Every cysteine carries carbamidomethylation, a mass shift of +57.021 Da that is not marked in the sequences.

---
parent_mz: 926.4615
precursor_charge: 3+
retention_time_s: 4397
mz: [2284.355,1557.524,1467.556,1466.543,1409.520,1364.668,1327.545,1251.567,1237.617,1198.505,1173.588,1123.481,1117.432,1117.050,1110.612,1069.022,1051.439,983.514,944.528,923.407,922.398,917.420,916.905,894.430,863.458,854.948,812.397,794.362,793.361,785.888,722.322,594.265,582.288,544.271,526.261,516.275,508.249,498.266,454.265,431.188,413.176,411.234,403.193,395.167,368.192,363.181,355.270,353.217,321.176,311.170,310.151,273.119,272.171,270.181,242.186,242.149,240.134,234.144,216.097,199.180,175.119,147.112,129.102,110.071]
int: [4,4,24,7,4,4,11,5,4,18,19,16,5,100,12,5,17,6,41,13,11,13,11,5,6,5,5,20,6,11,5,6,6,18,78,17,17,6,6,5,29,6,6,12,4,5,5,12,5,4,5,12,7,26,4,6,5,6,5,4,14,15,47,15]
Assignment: GTGSGALPSGQKLEELKAEEPDNFSSK selected as M+1
Confidence: highly likely, 90%
Could also be: none
Modifications: none
Chemical formula: C118H190N32O45
Calculated mass: 2775.3563 Da
Explained intensity: 53%
Cleavages seen: 13 of 26
Protein: Neugrin (NGRN, Q9NPE2)
Precursor neutral mass: 2776.363 Da (M+1 peak)
Labelled peaks: y1 147.11, y2 234.14, y3 321.18, y5 582.29, y7 794.36, y8 923.41, y10 1123.48, y11 1251.57, y12 1364.67, y20++ 1117.05, y21++ 1173.59, y23++ 1237.62, b3 216.10, b6 431.19, b7 544.27, y1-H2O 129.10, b6-H2O 413.18, b7-H2O 526.26, a6 403.19, a7 516.28, int. GAL 242.15, int. KL 242.19, int. SGQ 273.12, int. PSGQK 498.27

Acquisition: Species of origin: Homo sapiens. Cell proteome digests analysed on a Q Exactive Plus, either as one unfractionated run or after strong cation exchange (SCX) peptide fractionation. Recorded for this sample: method: strong cation exchange fractionation; extract: strong cation exchange peptide fraction; fraction: SCX fraction 5. Enzymatic digestion was performed using trypsin. Fragmentation mode: HCD.